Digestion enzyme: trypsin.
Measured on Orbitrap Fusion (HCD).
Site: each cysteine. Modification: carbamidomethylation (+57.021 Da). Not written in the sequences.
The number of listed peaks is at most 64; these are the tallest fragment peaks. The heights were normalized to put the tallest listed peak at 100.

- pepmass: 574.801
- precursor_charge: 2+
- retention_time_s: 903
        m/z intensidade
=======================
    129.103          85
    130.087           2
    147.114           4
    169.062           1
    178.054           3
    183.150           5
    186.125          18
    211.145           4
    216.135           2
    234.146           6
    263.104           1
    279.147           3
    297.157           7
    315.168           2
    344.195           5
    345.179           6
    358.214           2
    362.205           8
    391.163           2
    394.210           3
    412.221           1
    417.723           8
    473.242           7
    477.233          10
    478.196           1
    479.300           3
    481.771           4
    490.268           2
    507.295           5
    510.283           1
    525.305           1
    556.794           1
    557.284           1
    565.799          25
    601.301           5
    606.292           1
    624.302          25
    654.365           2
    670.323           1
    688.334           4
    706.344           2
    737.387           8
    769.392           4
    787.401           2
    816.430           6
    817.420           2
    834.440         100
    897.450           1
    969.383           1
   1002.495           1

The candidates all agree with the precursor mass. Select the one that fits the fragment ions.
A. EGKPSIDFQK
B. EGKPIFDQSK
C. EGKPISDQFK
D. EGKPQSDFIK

EGKPIFDQSK, listed as B. b and y ion matches: 9 for A, 15 for B, 11 for C and 9 for D.

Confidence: very high, 99%
Annotation:
y7 834.44
y1-H2O 129.10
precursor-H2O^2 565.80
y5 624.30
internal-GK 186.13
y4 477.23
y3 362.21
y6 737.39
y7^2 417.72
b3-H2O 297.16
internal-PIFD 473.24
y3-NH3 345.18
y2 234.15
y7-H2O 816.43
internal-PIFDQ 601.30
internal-PI-CO 183.15
b5-H2O 507.30
y3-H2O 344.20
y1 147.11
y8^2 481.77
internal-PI 211.15
b7-H2O 769.39
internal-PIFDQS 688.33
internal-PIF 358.21
b3 315.17
b6-H2O 654.37
y1-NH3 130.09
internal-FDQ 391.16
y2-H2O 216.14
b7 787.40
y7-NH3 817.42
y5-H2O 606.29
b2-H2O 169.06
b4 412.22
y9^2 510.28
internal-FDQS 478.20
b5 525.31
b8-H2O 897.45
b9 1002.50
internal-FD 263.10